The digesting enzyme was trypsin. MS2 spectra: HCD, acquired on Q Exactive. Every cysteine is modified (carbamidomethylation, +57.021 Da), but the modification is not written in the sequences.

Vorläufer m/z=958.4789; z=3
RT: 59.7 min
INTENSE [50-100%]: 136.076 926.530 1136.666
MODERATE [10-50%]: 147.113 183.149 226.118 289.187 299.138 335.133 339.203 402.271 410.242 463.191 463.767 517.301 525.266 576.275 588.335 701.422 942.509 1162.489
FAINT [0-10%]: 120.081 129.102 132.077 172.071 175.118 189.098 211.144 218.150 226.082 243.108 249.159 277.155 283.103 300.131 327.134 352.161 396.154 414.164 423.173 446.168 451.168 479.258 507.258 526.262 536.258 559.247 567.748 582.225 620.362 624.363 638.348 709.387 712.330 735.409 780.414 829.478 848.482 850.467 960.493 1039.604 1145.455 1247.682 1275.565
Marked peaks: 129.102: y1-H2O | 136.076: imm. Y | 147.113: y1 | 172.071: int. GN | 183.149: int. PL-CO | 211.144: int. PL | 218.150: y2 | 226.118: int. QP | 243.108: int. NQ | 249.159: int. LY-CO | 277.155: int. LY | 289.187: y3 | 299.138: a2 | 300.131: int. GNQ | 327.134: b2 | 335.133: int. YGN | 339.203: int. QPL | 396.154: b3-H2O | 402.271: y4 | 410.242: int. PQLA | 414.164: b3 | 451.168: int. M(+15.99)M(+15.99)GV | 463.191: int. YGNQ | 463.767: y9^2 | 517.301: y5 | 525.266: int. PQLAD | 588.335: y6 | 638.348: int. PQLADI | 701.422: y7 | 709.387: y14-H2O^2 | 712.330: b6 | 829.478: y8 | 926.530: y9 | 1039.604: y10 | 1136.666: y11 | 1145.455: b10-NH3 | 1162.489: b10 | 1275.565: b11
Likeliest peptide: YYSANLM(+15.99)M(+15.99)GVLYGNQPLPQLADIAAK
Confidence: secure, 99%
Could also be: none found
Mods: oxidation on M7 and oxidation on M8
Chemical formula: C129H201N31O39S2
Precursor error: +0.3 ppm
Explained intensity: 79%
Bonds covered: 16 of 25
Precursor neutral mass: 2872.415 Da
Order not shown by the fragments: A4-L6, M7-V10, Y12-Q15